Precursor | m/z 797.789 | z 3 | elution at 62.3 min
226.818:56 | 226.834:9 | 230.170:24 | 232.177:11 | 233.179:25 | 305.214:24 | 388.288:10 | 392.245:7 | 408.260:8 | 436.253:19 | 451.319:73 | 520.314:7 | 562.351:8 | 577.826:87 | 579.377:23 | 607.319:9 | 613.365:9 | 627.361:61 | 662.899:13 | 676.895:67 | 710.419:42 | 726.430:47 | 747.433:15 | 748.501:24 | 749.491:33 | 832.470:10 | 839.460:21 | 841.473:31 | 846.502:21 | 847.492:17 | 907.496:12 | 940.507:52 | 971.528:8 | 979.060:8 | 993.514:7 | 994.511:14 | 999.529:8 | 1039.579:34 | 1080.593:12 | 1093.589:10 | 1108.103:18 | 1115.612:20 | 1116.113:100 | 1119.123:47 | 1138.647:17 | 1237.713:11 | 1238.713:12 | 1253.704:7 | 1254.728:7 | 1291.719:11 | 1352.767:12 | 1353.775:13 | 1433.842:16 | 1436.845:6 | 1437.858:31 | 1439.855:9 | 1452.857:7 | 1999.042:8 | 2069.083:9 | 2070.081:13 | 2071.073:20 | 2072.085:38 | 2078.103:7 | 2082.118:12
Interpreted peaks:
305.214 → cleaved tag
408.260 → a1
436.253 → b1
451.319 → y1
520.314 → b4 2+
562.351 → y2-NH3
577.826 → b5 2+
579.377 → y2
607.319 → b3
627.361 → b6 2+
676.895 → b7 2+
710.419 → y3
726.430 → b8 2+
832.470 → b10-H2O 2+
839.460 → y4
841.473 → b10 2+
940.507 → y5
1039.579 → y6
1138.647 → y7
1237.713 → y8
1238.713 → y8 isotope
1253.704 → b6
1433.842 → b8-H2O
Proposed peptide: (tmtpro)-MGNK(tmtpro)DVVVTEMQK(tmtpro) [confident]
Elemental formula: C85[13C]21H182N20[15N]6O30S2
Calculated mass: 2390.3483 Da
Explained intensity: 48%
Backbone bonds with an ion: 11 of 12
Protein match: Uncharacterized protein (Bd0225, Q6MR73)
Position in protein: 465-477
Organism: Bdellovibrio bacteriovorus

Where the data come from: The origin of the sample is Bdellovibrio bacteriovorus HD100. Sample details: strain: HD100 and K-12 MG1655; material: cell pellet; genotype: wild type; medium: Ca/HEPES buffer. Cleavage enzyme: trypsin. The experiment used Orbitrap Fusion Lumos as its mass spectrometer.